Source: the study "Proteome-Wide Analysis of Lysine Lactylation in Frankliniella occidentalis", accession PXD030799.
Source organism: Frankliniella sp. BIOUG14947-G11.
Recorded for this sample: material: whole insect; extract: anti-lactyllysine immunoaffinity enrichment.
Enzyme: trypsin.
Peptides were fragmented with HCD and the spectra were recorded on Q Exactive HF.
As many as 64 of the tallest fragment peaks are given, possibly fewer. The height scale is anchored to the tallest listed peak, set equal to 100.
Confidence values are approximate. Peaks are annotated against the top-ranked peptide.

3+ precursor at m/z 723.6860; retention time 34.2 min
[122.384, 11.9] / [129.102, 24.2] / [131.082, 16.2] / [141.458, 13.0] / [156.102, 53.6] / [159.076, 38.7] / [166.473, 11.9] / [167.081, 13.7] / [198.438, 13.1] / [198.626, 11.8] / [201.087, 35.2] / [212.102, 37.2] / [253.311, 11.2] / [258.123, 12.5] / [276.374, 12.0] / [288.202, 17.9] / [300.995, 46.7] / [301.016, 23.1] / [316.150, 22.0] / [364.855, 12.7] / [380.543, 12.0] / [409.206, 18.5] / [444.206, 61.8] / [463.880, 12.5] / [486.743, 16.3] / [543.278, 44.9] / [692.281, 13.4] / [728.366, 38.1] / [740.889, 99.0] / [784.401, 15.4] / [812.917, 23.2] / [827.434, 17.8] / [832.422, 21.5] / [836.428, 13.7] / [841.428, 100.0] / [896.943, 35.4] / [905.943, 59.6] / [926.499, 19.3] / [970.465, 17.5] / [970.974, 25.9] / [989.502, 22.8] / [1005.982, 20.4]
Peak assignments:
m/z 288.202: y2
m/z 728.366: y6
m/z 827.434: y7
m/z 926.499: y8
m/z 740.889: y12²⁺
m/z 784.401: y13²⁺
m/z 812.917: y14²⁺
m/z 841.428: y15²⁺
m/z 905.943: y16²⁺
m/z 970.465: y17²⁺
m/z 1005.982: y18²⁺
m/z 159.076: b2
m/z 832.422: y15-H2O²⁺
m/z 896.943: y16-H2O²⁺
m/z 212.102: b3-H2O
m/z 131.082: a2
m/z 201.087: internal AE
m/z 970.974: y17²⁺ M+1
ID: ASAEEGGSPK[+72.0211]EQVVSHSELR - high
Mods: lactylation on K10 | Theoretical neutral mass: 2168.0346 Da | Precursor mass error: +0.7 ppm | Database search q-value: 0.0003 | Protein: Fatty acid synthase (LOC113217410, A0A9C6XB73) | Observed mass: 2168.036 Da | Order not fixed by the main ion series: A1-S2, P9-Q12, S15-E18, L19-R20